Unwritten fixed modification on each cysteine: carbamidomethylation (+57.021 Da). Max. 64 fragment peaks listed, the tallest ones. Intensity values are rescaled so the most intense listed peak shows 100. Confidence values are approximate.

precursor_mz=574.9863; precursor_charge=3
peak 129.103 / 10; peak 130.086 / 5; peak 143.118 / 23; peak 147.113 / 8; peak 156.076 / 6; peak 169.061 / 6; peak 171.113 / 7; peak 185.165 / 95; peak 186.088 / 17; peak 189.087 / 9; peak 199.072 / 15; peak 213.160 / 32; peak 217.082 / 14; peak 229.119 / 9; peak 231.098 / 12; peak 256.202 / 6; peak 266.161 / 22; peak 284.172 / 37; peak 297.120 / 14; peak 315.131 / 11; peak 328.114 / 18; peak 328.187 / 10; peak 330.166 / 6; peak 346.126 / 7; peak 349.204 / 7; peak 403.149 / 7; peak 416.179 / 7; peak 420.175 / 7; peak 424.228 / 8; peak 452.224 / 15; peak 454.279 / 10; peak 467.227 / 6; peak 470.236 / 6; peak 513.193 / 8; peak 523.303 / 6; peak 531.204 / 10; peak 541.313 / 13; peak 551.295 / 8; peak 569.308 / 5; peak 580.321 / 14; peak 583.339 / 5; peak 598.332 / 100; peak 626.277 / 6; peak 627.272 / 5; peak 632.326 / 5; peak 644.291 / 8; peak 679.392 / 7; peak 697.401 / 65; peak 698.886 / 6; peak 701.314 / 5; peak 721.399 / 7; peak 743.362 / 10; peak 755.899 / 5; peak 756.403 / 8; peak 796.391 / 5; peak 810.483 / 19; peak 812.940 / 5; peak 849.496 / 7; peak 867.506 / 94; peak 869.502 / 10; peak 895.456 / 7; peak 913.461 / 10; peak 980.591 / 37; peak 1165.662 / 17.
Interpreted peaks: y6 (598.33) | a2 (185.17) | y9 (867.51) | y7 (697.40) | y10 (980.59) | y2 (284.17) | b2 (213.16) | internal-LG-CO (143.12) | y2-H2O (266.16) | y8 (810.48) | internal-DTE-H2O (328.11) | y12 (1165.66) | internal-GQ (186.09) | internal-DT-H2O (199.07) | internal-DT (217.08) | y6-H2O (580.32) | internal-EGQ-H2O (297.12) | y5 (541.31) | internal-TE (231.10) | internal-EGQ (315.13) | y4 (454.28) | b7 (743.36) | b3 (328.19) | y1-H2O (129.10) | b9 (913.46) | internal-DT-CO (189.09) | internal-LD (229.12) | y1 (147.11) | y15²⁺ iso1 (756.40) | y9-H2O (849.50) | y7²⁺ (349.20) | internal-DTEG (403.15) | internal-DTE (346.13) | b9-H2O (895.46) | y7-H2O (679.39) | internal-LG (171.11) | internal-TEGQ (416.18) | y5-H2O (523.30) | internal-LDT (330.17) | precursor-NH3³⁺ (569.31) | y15²⁺ (755.90) | y12²⁺ (583.34) | y1-NH3 (130.09)
Proposed peptide: VLDTEGQLGLVGSGLHK
Confidence in the match: 0.99
Modified residues: none | Elemental formula: C75H127N21O25 | Error: +3.4 ppm | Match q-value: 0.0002 | Measured neutral mass: 1721.937 Da

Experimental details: This sample is of Sus scrofa domesticus origin. Decellularized porcine heart extracellular matrix (HEM) hydrogel, used as a scaffold for engineered human cardiac tissues, was profiled by bottom-up proteomics. The design tests reproducibility across production batches from one donor (A#1–A#3) and across different donor hearts (A, B, C). Cleavage enzyme: trypsin. Setup: Q Exactive HF, HCD.